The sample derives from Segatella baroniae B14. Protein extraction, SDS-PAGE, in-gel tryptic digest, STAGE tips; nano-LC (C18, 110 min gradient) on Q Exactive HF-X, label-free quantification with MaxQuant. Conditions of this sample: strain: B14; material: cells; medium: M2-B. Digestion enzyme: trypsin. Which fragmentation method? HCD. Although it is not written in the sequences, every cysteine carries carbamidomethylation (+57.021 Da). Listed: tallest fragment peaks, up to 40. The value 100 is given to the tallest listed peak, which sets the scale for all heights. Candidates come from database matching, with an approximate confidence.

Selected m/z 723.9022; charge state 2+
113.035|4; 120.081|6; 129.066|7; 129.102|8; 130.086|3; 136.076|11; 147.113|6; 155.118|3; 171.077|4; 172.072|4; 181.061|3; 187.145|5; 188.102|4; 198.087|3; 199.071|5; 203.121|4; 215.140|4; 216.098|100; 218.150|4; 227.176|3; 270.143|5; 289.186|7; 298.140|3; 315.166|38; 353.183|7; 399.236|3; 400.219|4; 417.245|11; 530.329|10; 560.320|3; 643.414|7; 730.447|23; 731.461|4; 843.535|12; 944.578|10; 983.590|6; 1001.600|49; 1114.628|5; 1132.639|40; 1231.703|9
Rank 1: TNVMGTLSLLQAAK, probability 0.99
Modifications: none; Molecular formula: C62H111N17O20S; Theoretical neutral mass: 1445.7912 Da; Precursor error: -0.9 ppm; Share of listed intensity explained: 86%; Cleavages seen: 12 of 13; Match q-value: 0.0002; Precursor neutral mass: 1445.790 Da; Order not fixed by the main ion series: T1-N2
Ion assignments:
| m/z | ion |
|---|---|
| 129.102 | y1-H2O |
| 130.086 | y1-NH3 |
| 147.113 | y1 |
| 187.145 | internal TL-CO |
| 188.102 | a2 |
| 198.087 | b2-H2O |
| 199.071 | b2-NH3 |
| 215.140 | internal TL |
| 216.098 | b2 |
| 218.150 | y2 |
| 227.176 | internal LL |
| 289.186 | y3 |
| 298.140 | b3-NH3 |
| 315.166 | b3 |
| 399.236 | y4-H2O |
| 400.219 | y4-NH3 |
| 417.245 | y4 |
| 530.329 | y5 |
| 643.414 | y6 |
| 730.447 | y7 |
| 843.535 | y8 |
| 944.578 | y9 |
| 983.590 | y10-H2O |
| 1001.600 | y10 |
| 1114.628 | y11-H2O |
| 1132.639 | y11 |
| 1231.703 | y12 |